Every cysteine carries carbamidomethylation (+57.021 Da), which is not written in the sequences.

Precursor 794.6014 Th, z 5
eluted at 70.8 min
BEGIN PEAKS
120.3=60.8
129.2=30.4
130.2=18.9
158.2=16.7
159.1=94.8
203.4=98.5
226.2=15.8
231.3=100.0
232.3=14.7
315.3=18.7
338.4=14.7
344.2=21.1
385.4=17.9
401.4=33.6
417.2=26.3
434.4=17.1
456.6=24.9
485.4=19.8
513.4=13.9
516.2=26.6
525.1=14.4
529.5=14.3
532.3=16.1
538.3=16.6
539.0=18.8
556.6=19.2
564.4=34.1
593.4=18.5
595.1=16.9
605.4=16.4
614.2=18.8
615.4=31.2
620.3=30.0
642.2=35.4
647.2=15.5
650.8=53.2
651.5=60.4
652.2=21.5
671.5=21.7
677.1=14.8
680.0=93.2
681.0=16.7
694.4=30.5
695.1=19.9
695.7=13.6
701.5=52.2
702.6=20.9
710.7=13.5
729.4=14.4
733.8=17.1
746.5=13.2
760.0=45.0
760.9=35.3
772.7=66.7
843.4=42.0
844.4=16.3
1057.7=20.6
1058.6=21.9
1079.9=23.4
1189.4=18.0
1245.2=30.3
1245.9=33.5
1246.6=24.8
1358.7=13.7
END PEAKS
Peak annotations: 434.4 [y4], 620.3 [y6], 1057.7 [y10], 593.4 [y11^2], 694.4 [y13^2], 760.0 [y14^2], 564.4 [b5], 538.3 [b10^2], 677.1 [b19^3], 1079.9 [b29^3], 1245.9 [b34^3], 129.2 [y1-18], 417.2 [y4-17], 1058.6 [b10-17], 529.5 [y10^2 or b10-18^2], 650.8 [b12^2 or y12^2], 120.3 [Imm-F], 159.1 [Imm-W]
Peptide matches:
* KVQHAPPEMGPQPSAEASWQFFMSDKPLNLSVSLSK: 90%
Modifications: none | Chemical formula: C178H274N46O53S2 | Share of listed intensity explained: 31% | Cleavages seen: 11 of 35 | From protein: S-arrestin (Sag, P20443) | Taxon: Mus musculus | Neutral mass: 3967.971 Da | Residues whose order the peaks leave open: K1-A5, P6-G10, P11-W19, Q20-F22, S24-D25, P27-N29, S31-V32, S33-L34, S35-K36

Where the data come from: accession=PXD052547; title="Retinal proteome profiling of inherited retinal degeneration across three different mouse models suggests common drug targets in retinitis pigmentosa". Taxon: Mus musculus. Sample details: material: retina; genotype: RhoP23H/WT heterozygous; health: retinitis pigmentosa model (autosomal dominant). Digestion of the proteins employed trypsin. Data were collected with HCD fragmentation on Orbitrap Fusion Lumos. Fragment m/z values are accurate only to about 0.5.